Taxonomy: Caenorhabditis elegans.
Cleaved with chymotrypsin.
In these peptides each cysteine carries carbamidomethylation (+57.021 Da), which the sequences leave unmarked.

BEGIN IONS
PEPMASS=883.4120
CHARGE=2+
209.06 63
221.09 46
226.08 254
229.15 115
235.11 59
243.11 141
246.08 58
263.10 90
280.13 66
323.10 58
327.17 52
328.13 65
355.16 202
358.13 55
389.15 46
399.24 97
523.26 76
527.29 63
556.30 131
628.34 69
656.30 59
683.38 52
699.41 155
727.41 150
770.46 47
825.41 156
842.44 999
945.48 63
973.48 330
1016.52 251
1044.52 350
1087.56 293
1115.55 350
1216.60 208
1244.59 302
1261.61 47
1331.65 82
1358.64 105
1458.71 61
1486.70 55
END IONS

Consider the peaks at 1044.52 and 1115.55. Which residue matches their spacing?
Gap of 71.03 observed, consistent with residue mass 71.04 for alanine (A).

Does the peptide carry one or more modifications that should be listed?
Modifications to report: none.

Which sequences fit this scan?
RLEQTVDMAAENQNF (confidence 0.99)

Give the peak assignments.
* 280.13 = y2
* 399.24 = b3
* 527.29 = b4
* 628.34 = b5
* 727.41 = b6
* 842.44 = b7
* 973.48 = b8
* 1044.52 = b9
* 1115.55 = b10
* 1244.59 = b11
* 1358.64 = b12
* 1486.70 = b13
* 263.10 = y2-NH3
* 825.41 = b7-NH3
* 699.41 = a6
* 945.48 = a8
* 1016.52 = a9
* 1087.56 = a10
* 1216.60 = a11
* 1458.71 = a13
* 243.11 = int NQ
* 389.15 = int DMAA